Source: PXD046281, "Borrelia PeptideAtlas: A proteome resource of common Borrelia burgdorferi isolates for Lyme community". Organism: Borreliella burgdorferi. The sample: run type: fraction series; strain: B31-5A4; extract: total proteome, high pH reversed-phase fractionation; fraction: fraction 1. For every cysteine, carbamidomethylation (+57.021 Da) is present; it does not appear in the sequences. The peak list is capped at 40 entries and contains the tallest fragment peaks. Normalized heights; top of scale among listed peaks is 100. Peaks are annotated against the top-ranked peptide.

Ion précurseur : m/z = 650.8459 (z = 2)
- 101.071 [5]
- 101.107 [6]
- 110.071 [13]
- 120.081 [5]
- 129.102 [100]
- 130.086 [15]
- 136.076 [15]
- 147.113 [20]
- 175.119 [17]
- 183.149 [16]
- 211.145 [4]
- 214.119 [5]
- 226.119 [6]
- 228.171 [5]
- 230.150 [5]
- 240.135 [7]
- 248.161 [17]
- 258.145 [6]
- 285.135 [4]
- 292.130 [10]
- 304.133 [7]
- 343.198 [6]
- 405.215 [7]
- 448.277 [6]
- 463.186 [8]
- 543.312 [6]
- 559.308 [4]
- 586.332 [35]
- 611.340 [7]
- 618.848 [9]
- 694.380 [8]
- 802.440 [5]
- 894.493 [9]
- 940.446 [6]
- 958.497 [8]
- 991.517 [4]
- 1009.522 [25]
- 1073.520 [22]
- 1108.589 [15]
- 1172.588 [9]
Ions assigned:
mz,ion
147.113,y1 +K
248.161,y2 +T
448.277,y4 +SL
611.340,y5 +Y
958.497,y8 +SLM[+15.9949]
1073.520,y9 +D
1172.588,y10 +V
228.171,b2 +KV
343.198,b3 +D
543.312,b5 +SL
940.446,b8 +M[+15.9949]YS
129.102,y1-H2O
130.086,y1-NH3
230.150,y2-H2O
694.380,y6-CH4SO
894.493,y8-CH4SO
1009.522,y9-CH4SO
1108.589,y10-CH4SO
211.145,b2-NH3
101.107,a1
618.848,precursor-CH4SO++
463.186,int DSLM[+15.9949]
136.076,imm(Y)
Likeliest peptide: KVDSLM[+15.9949]YSLTK
Estimated confidence: high, 99%
Modifications: oxidation on M6
Molecular formula: C57H97N13O19S
Calculated monoisotopic mass: 1299.6744 Da
Mass error: +2.2 ppm
Bonds covered: 9 of 10